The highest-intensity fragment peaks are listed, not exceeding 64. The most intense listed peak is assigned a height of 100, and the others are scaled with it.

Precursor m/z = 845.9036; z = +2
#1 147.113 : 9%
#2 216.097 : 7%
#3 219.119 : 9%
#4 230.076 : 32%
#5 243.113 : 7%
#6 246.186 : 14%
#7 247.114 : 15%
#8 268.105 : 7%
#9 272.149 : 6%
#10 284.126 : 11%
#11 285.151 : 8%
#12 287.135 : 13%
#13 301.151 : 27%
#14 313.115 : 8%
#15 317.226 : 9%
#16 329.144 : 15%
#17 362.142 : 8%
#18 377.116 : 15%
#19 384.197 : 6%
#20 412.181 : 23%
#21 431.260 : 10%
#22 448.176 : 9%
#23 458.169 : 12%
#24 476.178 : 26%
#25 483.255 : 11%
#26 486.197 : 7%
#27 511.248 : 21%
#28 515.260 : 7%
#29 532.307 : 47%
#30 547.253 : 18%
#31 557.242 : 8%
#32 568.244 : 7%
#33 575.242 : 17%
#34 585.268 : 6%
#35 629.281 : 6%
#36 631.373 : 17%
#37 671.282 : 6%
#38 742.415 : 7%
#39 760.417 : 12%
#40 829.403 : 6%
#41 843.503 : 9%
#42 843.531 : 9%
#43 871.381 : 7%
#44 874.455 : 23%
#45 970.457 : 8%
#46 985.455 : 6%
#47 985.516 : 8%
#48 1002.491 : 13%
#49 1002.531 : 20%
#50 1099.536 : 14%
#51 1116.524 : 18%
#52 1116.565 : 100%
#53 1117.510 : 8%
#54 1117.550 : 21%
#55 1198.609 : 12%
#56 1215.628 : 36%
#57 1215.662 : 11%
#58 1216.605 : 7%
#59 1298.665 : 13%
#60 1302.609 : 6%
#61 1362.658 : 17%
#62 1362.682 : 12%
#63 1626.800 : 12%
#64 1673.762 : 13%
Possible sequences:
- GGDVM[Oxidation]VNQNEVTNAVK, very strong, 99%
Modified residues: oxidation on M5
Formula: C68H115N21O27S
Mass error: -3.9 ppm
Share of listed intensity explained: 63%
Bond coverage: 12 of 15
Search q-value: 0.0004
Source protein: Annexin A3 (TcWFU_007997, A0ABR4QI60)
Observed mass: 1689.793 Da
Annotated peaks:
m/z 147.113: y1
m/z 216.097: int. TN
m/z 230.076: b3
m/z 246.186: y2
m/z 287.135: int. TNA
m/z 301.151: a4
m/z 329.144: b4
m/z 412.181: b5-CH4SO
m/z 431.260: y4
m/z 458.169: b5-H2O
m/z 476.178: b5
m/z 511.248: b6-CH4SO
m/z 532.307: y5
m/z 547.253: a6
m/z 557.242: b6-H2O
m/z 575.242: b6
m/z 631.373: y6
m/z 671.282: b7-H2O
m/z 742.415: y7-H2O
m/z 760.417: y7
m/z 874.455: y8
m/z 1002.531: y9
m/z 1099.536: y10-NH3
m/z 1116.565: y10
m/z 1198.609: y11-NH3
m/z 1215.628: y11
m/z 1298.665: y12-CH4SO
m/z 1362.658: y12

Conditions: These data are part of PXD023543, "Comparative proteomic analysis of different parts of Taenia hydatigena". The sample comes from Taenia hydatigena. Proteins were proteolysed with trypsin. The instrument was TripleTOF 5600.